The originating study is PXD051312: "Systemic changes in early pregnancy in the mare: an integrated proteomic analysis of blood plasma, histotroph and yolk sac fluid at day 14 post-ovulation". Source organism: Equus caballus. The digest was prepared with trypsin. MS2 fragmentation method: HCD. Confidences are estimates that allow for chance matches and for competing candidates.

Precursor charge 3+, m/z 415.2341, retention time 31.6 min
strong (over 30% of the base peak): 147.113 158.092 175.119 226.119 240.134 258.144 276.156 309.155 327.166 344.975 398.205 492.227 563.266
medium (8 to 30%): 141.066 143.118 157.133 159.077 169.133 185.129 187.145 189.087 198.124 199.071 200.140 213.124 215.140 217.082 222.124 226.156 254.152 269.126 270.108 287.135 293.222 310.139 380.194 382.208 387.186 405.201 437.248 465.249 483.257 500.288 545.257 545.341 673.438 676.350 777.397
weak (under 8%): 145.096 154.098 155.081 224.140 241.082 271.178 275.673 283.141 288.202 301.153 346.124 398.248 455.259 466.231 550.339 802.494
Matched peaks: 147.113 = y1, 258.144 = y2-H2O, 275.673 = b5-H2O^2, 276.156 = y2, 309.155 = int(PQT-H2O), 327.166 = int(PQT), 346.124 = int(SEE), 380.194 = y7-H2O^2, 387.186 = y3-H2O, 405.201 = y3, 455.259 = int(KPQT), 492.227 = y4, 545.257 = y5-H2O, 550.339 = b5-H2O, 563.266 = y5, 676.350 = y6, 777.397 = y7
Top candidate: IKPQTLASEEK - 0.99
Modifications: none
Formula: C54H94N14O19
Theoretical neutral mass: 1242.6820 Da
Precursor error: -1.2 ppm
Bond coverage: 7 of 10
Observed mass: 1242.680 Da
Stretches of unproven order: I1-Q4